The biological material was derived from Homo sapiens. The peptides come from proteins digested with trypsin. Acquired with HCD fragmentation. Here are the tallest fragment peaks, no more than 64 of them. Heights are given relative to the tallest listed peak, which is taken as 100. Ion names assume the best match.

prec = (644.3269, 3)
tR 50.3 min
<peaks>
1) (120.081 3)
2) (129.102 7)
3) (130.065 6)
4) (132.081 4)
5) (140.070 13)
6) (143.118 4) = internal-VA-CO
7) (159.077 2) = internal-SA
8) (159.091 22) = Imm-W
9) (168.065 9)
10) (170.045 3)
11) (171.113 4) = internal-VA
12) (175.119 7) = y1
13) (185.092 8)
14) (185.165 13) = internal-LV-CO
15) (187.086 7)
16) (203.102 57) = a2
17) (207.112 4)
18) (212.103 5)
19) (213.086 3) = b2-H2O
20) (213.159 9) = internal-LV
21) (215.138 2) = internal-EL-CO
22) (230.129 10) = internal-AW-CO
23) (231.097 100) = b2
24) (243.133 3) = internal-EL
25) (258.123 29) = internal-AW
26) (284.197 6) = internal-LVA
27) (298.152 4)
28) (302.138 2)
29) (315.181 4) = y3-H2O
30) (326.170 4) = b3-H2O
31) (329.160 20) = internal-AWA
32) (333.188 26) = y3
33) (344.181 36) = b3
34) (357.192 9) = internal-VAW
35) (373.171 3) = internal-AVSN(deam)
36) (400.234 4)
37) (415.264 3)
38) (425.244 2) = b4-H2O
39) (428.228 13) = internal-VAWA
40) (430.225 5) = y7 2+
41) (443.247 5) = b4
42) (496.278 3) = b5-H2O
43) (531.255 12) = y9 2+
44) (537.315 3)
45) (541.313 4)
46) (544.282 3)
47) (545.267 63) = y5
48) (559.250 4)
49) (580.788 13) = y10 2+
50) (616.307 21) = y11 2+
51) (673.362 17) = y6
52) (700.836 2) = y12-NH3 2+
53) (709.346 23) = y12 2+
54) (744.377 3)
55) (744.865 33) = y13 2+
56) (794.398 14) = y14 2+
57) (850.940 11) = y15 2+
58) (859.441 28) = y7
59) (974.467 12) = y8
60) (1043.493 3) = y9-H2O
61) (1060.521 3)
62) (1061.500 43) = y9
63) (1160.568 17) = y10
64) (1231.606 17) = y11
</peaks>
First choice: TELVAWAVSN(deam)WKPDSAR [99%]
Mods: deamidation on N10
Formula: C87H131N23O27
Error: +0.2 ppm
Explained intensity: 88%
Cleavages seen: 13 of 16
Neutral mass: 1929.959 Da
Order not fixed by the main ion series: T1-E2, P13-D14, S15-A16